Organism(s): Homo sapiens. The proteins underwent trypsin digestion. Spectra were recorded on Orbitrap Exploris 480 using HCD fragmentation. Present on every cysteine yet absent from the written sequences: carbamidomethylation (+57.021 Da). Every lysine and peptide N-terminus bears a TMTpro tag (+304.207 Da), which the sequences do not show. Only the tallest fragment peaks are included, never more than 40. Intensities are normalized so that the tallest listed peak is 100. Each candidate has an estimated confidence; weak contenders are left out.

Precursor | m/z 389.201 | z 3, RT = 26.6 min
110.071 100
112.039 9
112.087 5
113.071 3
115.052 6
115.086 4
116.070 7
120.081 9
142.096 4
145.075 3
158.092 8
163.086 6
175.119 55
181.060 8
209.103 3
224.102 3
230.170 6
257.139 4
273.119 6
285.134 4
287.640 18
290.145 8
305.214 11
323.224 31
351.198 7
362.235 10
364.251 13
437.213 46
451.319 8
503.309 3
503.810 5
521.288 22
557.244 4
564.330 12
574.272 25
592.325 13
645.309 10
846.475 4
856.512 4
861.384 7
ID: DTAHFDR
Assignment confidence: tentative
Other candidates: DTAHDFR - doubtful
Fragment assignments, assuming the first:
110.071 100 immonium H
112.039 9 ?
112.087 5 immonium R-NH3
113.071 3 ?
115.052 6 ?
115.086 4 ?
116.070 7 ?
120.081 9 immonium F
142.096 4 ?
145.075 3 ?
158.092 8 y1-NH3
163.086 6 ?
175.119 55 y1
181.060 8 ?
209.103 3 int AH
224.102 3 ?
230.170 6 ?
257.139 4 int HF-CO
273.119 6 y2-NH3
285.134 4 int HF
287.640 18 y4++
290.145 8 y2
305.214 11 whole tag
323.224 31 ?
351.198 7 ?
362.235 10 ?
364.251 13 ?
437.213 46 y3
451.319 8 ?
503.309 3 ?
503.810 5 ?
521.288 22 b2
557.244 4 y4-NH3
564.330 12 a3
574.272 25 y4
592.325 13 b3
645.309 10 y5
846.475 4 ?
856.512 4 ?
861.384 7 ?